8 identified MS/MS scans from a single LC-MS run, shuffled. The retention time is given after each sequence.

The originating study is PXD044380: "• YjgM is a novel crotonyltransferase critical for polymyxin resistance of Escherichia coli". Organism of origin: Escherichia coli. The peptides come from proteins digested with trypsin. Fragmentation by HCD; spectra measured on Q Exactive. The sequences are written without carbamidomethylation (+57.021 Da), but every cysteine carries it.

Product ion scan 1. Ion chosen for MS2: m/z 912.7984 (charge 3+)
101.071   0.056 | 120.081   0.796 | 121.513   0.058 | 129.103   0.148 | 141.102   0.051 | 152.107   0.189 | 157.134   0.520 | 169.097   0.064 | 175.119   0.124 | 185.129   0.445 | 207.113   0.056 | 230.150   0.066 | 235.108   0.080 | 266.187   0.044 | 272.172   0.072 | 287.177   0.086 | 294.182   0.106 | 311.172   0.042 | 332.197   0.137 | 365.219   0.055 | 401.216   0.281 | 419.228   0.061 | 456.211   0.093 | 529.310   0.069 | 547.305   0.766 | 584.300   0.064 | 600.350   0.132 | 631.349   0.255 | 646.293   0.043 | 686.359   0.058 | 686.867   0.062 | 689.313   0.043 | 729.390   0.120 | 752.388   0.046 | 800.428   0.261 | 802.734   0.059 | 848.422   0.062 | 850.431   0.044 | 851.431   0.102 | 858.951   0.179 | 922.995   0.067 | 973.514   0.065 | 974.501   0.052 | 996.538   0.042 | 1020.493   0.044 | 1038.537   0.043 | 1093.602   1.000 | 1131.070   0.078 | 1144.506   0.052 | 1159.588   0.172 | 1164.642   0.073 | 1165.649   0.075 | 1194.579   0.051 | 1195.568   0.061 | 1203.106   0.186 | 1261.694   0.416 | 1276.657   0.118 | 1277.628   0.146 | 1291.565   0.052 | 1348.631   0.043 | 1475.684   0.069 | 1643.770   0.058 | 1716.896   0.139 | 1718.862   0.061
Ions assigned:
175.119 → y1 +R
401.216 → y3 +PE
529.310 → y4 +K
600.350 → y5 +A
729.390 → y6 +E
800.428 → y7 +A
996.538 → y8 +K(+68.03)
1093.602 → y9 +P
547.305 → y9²⁺
1164.642 → y10 +A
1261.694 → y11 +P
631.349 → y11²⁺
1716.896 → y15
858.951 → y15²⁺
922.995 → y16²⁺ +K
973.514 → y17²⁺ +T
1131.070 → y20²⁺ +GEE
1159.588 → y21²⁺ +G
1203.106 → y22²⁺ +S
851.431 → y23³⁺ +F
185.129 → b2 +AL
332.197 → b3 +F
419.228 → b4 +S
1020.493 → b10
686.867 → y12-NH3²⁺
850.431 → y15-NH3²⁺
1194.579 → y22-NH3²⁺
157.134 → a2
141.102 → int. PA-CO
169.097 → int. PA
207.113 → int. FS-CO
230.150 → int. TK
235.108 → int. FS
266.187 → int. PK(+68.03)-CO
294.182 → int. PK(+68.03)
365.219 → int. APK(+68.03)
456.211 → int. PTEQ
101.071 → immonium Q
120.081 → immonium F
1165.649 → y10 isotope
Leading candidate: ALFSGGEETKPTEQPAPK(+68.03)AEAKPER
How sure: 99%
Eluted at 13.5 min

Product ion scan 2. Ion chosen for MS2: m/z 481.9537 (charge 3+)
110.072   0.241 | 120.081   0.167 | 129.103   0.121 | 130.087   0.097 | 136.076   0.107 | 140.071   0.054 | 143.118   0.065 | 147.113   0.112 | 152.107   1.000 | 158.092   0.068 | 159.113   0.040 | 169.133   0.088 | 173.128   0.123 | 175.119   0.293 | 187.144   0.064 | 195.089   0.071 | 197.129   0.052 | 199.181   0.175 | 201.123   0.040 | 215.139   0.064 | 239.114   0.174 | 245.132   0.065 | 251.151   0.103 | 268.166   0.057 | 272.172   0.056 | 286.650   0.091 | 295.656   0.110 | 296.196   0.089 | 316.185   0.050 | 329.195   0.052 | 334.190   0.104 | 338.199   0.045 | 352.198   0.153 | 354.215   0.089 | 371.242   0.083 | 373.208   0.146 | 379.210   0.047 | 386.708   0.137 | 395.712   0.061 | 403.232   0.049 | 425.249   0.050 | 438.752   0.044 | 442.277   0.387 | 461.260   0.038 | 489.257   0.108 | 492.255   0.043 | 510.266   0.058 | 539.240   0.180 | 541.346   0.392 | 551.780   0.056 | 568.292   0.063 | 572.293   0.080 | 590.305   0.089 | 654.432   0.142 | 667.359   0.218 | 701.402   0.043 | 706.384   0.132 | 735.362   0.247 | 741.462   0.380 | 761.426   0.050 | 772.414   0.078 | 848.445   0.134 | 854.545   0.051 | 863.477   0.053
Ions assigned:
175.119 → y1 +R
371.242 → y2 +K(+68.03)
442.277 → y3 +A
541.346 → y4 +V
654.432 → y5 +L
741.462 → y6 +S
854.545 → y7 +L
239.114 → b2 +TH
352.198 → b3 +L
489.257 → b4 +H
245.132 → b4²⁺
590.305 → b5 +T
295.656 → b5²⁺
395.712 → b7²⁺ +LS
158.092 → y1-NH3
354.215 → y2-NH3
425.249 → y3-NH3
334.190 → b3-H2O
572.293 → b5-H2O
286.650 → b5-H2O²⁺
772.414 → b7-H2O
386.708 → b7-H2O²⁺
461.260 → a4
173.128 → int. LS-CO
187.144 → int. TL-CO
197.129 → int. TL-H2O
201.123 → int. LS
215.139 → int. TL
251.151 → int. HL
268.166 → int. AK(+68.03)
110.072 → immonium H
Leading candidate: THLHTLSLVAK(+68.03)R
How sure: 99%
Eluted at 15.7 min

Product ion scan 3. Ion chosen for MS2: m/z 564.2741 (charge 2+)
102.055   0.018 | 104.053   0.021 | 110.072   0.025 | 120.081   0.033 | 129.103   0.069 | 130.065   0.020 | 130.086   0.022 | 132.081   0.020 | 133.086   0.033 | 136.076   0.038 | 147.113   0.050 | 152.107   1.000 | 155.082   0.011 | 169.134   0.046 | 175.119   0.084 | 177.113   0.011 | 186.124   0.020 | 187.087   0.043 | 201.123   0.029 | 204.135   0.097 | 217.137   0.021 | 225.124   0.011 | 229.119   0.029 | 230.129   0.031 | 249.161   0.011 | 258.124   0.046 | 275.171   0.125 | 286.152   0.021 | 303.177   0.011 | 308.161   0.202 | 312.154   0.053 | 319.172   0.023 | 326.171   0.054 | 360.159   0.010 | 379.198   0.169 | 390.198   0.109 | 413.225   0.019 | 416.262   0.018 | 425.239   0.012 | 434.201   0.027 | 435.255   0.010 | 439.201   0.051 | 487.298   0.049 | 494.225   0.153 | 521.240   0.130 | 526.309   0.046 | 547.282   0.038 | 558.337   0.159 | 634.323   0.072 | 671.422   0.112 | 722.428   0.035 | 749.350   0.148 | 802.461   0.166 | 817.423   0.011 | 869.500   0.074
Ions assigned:
147.113 → y1 +K
204.135 → y2 +G
275.171 → y3 +A
390.198 → y4 +D
521.240 → y5 +M
634.323 → y6 +I
749.350 → y7 +D
379.198 → b3 +(-17.03)-QAK(+68.03)
494.225 → b4 +D
129.103 → y1-H2O
130.086 → y1-NH3
186.124 → y2-H2O
155.082 → a2
360.159 → int. DIM
425.239 → int. K(+68.03)DI
104.053 → immonium M
Leading candidate: (-17.03)-QAK(+68.03)DIMDAGK
How sure: 99%
Eluted at 22.3 min

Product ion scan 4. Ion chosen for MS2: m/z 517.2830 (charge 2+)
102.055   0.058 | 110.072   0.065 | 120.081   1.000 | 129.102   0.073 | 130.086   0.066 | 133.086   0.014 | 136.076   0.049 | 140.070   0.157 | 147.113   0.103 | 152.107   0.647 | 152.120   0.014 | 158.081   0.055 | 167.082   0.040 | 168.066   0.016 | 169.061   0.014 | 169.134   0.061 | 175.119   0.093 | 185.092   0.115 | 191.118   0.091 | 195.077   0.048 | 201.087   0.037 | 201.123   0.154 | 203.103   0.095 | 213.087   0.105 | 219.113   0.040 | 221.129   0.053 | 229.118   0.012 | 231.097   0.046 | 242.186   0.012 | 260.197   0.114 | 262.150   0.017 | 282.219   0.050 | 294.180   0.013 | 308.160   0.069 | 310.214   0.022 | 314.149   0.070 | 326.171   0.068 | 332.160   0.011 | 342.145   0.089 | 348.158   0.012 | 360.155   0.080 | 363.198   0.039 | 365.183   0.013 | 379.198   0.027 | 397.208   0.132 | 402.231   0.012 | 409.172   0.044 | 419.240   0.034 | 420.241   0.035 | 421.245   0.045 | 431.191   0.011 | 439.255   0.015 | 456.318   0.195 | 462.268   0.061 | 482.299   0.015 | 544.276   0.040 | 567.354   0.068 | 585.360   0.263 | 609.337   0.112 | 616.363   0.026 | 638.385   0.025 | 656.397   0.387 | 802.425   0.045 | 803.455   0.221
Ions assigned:
147.113 → y1 +K
260.197 → y2 +L
456.318 → y3 +K(+68.03)
585.360 → y4 +E
656.397 → y5 +A
231.097 → b2 +ET
129.102 → y1-H2O
130.086 → y1-NH3
242.186 → y2-H2O
567.354 → y4-H2O
638.385 → y5-H2O
213.087 → b2-H2O
360.155 → b3-H2O
431.191 → b4-H2O
102.055 → a1
203.103 → a2
191.118 → int. FA-CO
201.087 → int. AE
219.113 → int. FA
282.219 → int. K(+68.03)L-CO
308.160 → int. EK(+68.03)-H2O
310.214 → int. K(+68.03)L
326.171 → int. EK(+68.03)
348.158 → int. FAE
379.198 → int. AEK(+68.03)-H2O
397.208 → int. AEK(+68.03)
421.245 → int. EK(+68.03)L-H2O
439.255 → int. EK(+68.03)L
544.276 → int. FAEK(+68.03)
120.081 → immonium F
Leading candidate: ETFAEK(+68.03)LK
How sure: 99%
Eluted at 20.8 min

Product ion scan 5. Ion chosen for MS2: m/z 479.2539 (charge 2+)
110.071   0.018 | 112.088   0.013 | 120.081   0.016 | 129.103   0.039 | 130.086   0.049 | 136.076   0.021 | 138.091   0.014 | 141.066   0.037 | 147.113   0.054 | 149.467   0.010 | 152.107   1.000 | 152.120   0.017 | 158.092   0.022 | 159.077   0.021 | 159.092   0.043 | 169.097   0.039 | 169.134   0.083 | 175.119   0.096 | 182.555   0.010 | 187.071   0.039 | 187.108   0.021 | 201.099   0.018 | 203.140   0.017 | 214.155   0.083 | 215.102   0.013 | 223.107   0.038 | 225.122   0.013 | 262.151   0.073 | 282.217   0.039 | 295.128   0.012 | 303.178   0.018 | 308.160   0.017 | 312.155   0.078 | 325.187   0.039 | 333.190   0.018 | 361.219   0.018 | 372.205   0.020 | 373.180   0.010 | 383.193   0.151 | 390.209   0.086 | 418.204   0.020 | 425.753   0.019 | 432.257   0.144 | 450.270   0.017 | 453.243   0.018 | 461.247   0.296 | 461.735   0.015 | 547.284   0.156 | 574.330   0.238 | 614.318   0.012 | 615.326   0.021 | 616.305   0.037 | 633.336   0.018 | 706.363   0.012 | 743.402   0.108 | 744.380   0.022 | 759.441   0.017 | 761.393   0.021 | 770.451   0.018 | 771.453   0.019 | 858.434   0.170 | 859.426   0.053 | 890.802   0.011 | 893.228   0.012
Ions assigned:
175.119 → y1 +R
262.151 → y2 +S
361.219 → y3 +V
432.257 → y4 +A
547.284 → y5 +D
743.402 → y6 +K(+68.03)
372.205 → y6²⁺
858.434 → y7 +D
215.102 → b2 +VD
158.092 → y1-NH3
383.193 → b7-H2O²⁺
187.108 → a2
112.088 → immonium R-NH3
Leading candidate: VDK(+68.03)DAVSR
How sure: 99%
Eluted at 6.2 min

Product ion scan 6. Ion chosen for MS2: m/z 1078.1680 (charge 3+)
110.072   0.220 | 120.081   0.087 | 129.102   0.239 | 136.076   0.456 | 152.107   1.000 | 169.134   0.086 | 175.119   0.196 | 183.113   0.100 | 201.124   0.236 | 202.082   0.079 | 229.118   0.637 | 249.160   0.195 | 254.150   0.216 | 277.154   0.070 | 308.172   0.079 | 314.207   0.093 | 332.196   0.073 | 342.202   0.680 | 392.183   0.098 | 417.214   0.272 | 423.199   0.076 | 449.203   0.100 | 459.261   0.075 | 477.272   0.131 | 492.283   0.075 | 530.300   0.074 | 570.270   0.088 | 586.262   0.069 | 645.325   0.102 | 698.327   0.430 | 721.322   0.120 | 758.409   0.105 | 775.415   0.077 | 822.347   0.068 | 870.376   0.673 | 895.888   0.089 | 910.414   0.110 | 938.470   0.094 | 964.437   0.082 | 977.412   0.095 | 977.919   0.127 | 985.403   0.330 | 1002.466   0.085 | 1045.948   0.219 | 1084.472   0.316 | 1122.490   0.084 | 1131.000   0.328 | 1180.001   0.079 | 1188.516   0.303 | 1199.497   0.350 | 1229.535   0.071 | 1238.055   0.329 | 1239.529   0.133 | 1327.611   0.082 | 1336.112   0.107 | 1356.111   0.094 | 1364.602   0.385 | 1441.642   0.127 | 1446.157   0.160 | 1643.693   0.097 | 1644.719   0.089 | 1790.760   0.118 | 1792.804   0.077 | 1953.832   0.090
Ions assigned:
175.119 → y1 +R
570.270 → y4 +TYM
698.327 → y5 +Q
870.376 → y7 +GD
985.403 → y8 +D
1084.472 → y9 +V
1199.497 → y10 +D
1327.611 → y11 +K
1441.642 → y12 +N
721.322 → y12²⁺
1643.693 → y14 +SD
822.347 → y14²⁺
1790.760 → y15 +F
895.888 → y15²⁺
1953.832 → y16 +Y
977.412 → y16²⁺
1045.948 → y17²⁺ +H
1131.000 → y19²⁺ +GL
1188.516 → y20²⁺ +D
1238.055 → y21²⁺ +V
1336.112 → y22²⁺ +K(+68.03)
1364.602 → y23²⁺ +G
1446.157 → y24²⁺ +Y
964.437 → y24³⁺
229.118 → b2 +LD
342.202 → b3 +L
758.409 → b6 +YGK(+68.03)
1122.490 → y19-NH3²⁺
1180.001 → y20-NH3²⁺
1229.535 → y21-NH3²⁺
1356.111 → y23-NH3²⁺
201.124 → a2
314.207 → a3
249.160 → int. LY-CO
254.150 → int. GK(+68.03)
277.154 → int. LY
308.172 → int. GLH
392.183 → int. DLY
417.214 → int. YGK(+68.03)
423.199 → int. DGLH
449.203 → int. DLYG
530.300 → int. LYGK(+68.03)
110.072 → immonium H
120.081 → immonium F
136.076 → immonium Y
977.919 → y16²⁺ isotope
Leading candidate: LDLYGK(+68.03)VDGLHYFSDNKDVDGDQTYMR
How sure: 99%
Eluted at 42.1 min

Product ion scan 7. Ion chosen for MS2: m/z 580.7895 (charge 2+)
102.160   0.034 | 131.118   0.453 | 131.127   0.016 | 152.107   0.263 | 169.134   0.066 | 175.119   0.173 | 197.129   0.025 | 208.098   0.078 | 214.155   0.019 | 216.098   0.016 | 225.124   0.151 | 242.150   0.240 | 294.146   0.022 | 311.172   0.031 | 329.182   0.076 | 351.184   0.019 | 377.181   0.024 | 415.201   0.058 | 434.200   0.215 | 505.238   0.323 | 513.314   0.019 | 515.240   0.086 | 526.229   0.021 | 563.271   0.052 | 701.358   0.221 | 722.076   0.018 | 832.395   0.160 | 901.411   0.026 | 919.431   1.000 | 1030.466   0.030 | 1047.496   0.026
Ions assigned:
175.119 → y1 +R
377.181 → y3 +SD
434.200 → y4 +G
505.238 → y5 +A
701.358 → y6 +K(+68.03)
351.184 → y6²⁺
832.395 → y7 +M
919.431 → y8 +S
1047.496 → y9 +Q
242.150 → b2 +LQ
329.182 → b3 +S
901.411 → y8-H2O
1030.466 → y9-NH3
515.240 → y9-H2O²⁺
225.124 → b2-NH3
311.172 → b3-H2O
214.155 → a2
216.098 → int. QS
415.201 → int. SMK(+68.03)
Leading candidate: LQSMK(+68.03)AGSDR
How sure: 99%
Eluted at 6.5 min

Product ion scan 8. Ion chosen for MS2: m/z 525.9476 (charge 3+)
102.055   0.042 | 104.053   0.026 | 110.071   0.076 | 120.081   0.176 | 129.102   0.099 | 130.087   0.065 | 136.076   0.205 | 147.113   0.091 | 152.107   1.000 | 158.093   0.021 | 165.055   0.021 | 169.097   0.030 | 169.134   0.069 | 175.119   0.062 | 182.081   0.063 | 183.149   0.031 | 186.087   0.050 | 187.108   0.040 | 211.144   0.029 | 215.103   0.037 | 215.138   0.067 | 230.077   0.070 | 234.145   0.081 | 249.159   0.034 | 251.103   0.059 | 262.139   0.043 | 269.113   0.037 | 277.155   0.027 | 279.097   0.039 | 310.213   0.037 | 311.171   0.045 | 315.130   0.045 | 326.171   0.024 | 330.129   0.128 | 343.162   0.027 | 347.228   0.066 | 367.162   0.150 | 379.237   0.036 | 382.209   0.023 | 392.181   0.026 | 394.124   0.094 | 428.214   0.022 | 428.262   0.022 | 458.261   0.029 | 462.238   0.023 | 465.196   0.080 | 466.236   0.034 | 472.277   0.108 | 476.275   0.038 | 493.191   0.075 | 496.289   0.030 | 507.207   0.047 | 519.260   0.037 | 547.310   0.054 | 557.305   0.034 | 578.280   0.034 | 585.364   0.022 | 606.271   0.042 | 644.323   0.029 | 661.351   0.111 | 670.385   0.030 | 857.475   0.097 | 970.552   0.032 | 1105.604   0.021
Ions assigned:
147.113 → y1 +K
234.145 → y2 +S
347.228 → y3 +L
476.275 → y4 +E
547.310 → y5 +A
661.351 → y6 +N
857.475 → y7 +K(+68.03)
970.552 → y8 +I
215.103 → b2 +VD
330.129 → b3 +D
493.191 → b4 +Y
606.271 → b5 +I
129.102 → y1-H2O
130.087 → y1-NH3
458.261 → y4-H2O
644.323 → y6-NH3
187.108 → a2
465.196 → a4
578.280 → a5
315.130 → int. NAE
382.209 → int. K(+68.03)NA
392.181 → int. DYI
394.124 → int. DDY
428.214 → int. NAEL
507.207 → int. DDYI
102.055 → immonium E
136.076 → immonium Y
Leading candidate: VDDYIIK(+68.03)NAELSK
How sure: 99%
Eluted at 28.3 min